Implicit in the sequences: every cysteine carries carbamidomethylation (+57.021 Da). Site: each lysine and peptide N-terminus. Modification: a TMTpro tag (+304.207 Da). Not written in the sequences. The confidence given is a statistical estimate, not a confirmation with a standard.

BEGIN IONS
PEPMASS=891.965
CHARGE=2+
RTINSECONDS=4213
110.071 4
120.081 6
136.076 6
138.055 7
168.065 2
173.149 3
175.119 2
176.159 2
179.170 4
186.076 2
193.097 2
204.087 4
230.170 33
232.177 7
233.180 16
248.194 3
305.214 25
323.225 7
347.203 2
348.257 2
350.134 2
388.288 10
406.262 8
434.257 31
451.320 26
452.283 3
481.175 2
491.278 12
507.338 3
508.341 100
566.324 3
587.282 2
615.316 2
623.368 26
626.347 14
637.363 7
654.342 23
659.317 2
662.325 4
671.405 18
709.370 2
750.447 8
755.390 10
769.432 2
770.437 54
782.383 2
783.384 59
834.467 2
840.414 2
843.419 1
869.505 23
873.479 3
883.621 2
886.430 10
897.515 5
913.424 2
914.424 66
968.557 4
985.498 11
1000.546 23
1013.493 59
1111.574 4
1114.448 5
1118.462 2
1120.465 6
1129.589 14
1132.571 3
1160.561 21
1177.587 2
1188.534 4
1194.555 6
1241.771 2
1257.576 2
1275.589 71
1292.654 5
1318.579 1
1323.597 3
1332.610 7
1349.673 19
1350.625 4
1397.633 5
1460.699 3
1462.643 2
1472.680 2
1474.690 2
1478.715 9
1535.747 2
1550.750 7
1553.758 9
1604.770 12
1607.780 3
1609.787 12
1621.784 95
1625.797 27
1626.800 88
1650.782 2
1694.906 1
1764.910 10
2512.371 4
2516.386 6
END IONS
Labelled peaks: 451.32 y1 +K; 508.34 y2 +G; 623.37 y3 +D; 770.44 y4 +F; 869.51 y5 +V; 1000.55 y6 +M; 1129.59 y7 +E; 1292.65 y8 +Y; 1349.67 y9 +G; 434.26 b1 +E; 491.28 b2 +G; 654.34 b3 +Y; 783.38 b4 +E; 914.42 b5 +M; 1013.49 b6 +V; 1160.56 b7 +F; 1275.59 b8 +D; 1332.61 b9 +G; 1111.57 y7-H2O; 1257.58 b8-H2O; 406.26 a1; 626.35 a3; 755.39 a4; 886.43 a5; 985.50 a6; 1132.57 a7; 350.13 internal GYE; 481.18 internal GYEM; 120.08 imm(F); 136.08 imm(Y); 305.21 tag ion
Top candidate: EGYEMVFDGK (secure)
Protein's organism: Rattus norvegicus | Measured neutral mass: 1781.915 Da | Stretches of unproven order: none

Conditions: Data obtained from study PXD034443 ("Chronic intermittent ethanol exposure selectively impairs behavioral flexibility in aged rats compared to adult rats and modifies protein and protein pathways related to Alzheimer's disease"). The sample analysed here came from Rattus norvegicus. Conditions of this sample: material: hippocampus; time: young adult (8 weeks old at start); tmt mix: ethanol gavage and water gavage rats; fraction: 21. Proteolysis: trypsin. The experiment used Q Exactive HF as its mass spectrometer.